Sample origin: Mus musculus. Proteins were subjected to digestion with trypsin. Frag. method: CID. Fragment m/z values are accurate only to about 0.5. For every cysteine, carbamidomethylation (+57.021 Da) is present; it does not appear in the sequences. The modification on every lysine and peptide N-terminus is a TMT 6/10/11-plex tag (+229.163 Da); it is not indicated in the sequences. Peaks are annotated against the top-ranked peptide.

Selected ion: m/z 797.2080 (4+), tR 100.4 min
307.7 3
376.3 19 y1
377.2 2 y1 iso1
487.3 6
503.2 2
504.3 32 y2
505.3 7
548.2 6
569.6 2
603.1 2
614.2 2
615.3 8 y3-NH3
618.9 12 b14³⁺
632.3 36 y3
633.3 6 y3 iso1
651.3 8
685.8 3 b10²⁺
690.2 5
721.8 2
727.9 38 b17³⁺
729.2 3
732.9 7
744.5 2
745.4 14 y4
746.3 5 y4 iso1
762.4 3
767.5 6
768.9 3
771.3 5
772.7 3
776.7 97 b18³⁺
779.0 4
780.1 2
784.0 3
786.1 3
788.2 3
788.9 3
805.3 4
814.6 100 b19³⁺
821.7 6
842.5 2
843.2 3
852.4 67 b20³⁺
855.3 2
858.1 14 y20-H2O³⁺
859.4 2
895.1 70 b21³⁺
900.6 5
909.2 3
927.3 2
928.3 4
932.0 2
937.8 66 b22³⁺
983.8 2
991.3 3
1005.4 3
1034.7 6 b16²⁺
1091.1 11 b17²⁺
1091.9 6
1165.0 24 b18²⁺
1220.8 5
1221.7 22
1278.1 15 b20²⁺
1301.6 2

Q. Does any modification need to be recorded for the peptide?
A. No modification to report.

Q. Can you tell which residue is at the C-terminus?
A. Residue: lysine (K).

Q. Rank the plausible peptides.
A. RLPEVQGVFDRDPDTLLFLLQQK
Match probability: 0.99

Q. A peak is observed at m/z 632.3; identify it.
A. The peak at m/z 632.3 is the ion y3, which here means the last 3 residues (QQK), charge 1+.

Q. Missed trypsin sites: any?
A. The chain stayed uncut after R1 and R11, which makes 2.

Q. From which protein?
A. Nuclear receptor-binding factor 2 (Nrbf2, Q8VCQ3), residues 126 to 148.